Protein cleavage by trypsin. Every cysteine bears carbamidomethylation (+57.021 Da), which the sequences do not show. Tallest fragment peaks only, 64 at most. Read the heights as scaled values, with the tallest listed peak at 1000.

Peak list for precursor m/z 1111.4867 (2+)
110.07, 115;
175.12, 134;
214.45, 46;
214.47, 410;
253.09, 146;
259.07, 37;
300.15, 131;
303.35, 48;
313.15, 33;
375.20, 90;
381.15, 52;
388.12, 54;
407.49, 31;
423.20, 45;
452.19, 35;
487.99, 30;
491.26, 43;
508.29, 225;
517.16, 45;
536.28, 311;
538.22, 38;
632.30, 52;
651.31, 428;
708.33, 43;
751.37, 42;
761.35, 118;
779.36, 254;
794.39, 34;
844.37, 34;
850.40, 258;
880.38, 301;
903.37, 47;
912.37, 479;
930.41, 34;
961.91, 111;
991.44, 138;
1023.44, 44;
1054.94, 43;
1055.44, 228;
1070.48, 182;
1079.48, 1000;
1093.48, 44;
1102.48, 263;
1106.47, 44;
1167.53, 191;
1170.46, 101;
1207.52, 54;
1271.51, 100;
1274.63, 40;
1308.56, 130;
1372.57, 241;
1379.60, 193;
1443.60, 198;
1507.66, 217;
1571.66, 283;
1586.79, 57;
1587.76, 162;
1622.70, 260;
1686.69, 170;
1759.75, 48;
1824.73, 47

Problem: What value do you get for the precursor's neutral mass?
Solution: That works out to 2220.959 Da: (m/z − 1.00728) × 2.

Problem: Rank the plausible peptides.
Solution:
- IGEVHDGAATTDFM[Oxidation]EQEAER | 99%

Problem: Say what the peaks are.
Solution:
1079.48  prec-CH4SO^2
912.37  y16^2
651.31  b6
536.28  b5
880.38  y16-CH4SO^2
1571.66  y14
1102.48  prec-H2O^2
850.40  b9
779.36  b8
1372.57  y11
1055.44  y8
508.29  a5
1507.66  y14-CH4SO
1443.60  y12
1379.60  y12-CH4SO
1167.53  b12
1686.69  y15
253.09  int HD
991.44  y8-CH4SO
175.12  y1
300.15  b3
1308.56  y11-CH4SO
761.35  y6
110.07  imm. H
961.91  y17^2
1170.46  y9
1271.51  y10
375.20  y3
1207.52  y10-CH4SO
381.15  int HDGA
632.30  y5
1759.75  y16-CH4SO
903.37  y16-H2O^2
423.20  int GEVH
1106.47  y9-CH4SO
708.33  b7
1054.94  y19^2
751.37  a8
844.37  y7-CH4SO

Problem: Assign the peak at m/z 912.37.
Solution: At m/z 912.37 the ion is y16^2, which denotes the last 16 residues (HDGAATTDFMEQEAER), charge 2+.

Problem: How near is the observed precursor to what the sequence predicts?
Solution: Computed m/z 1111.4869, giving -0.2 ppm error.

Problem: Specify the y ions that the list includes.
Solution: y1, y3, y5, y6, y8, y9, y10, y11, y12, y14, y15, y16, y17 and y19.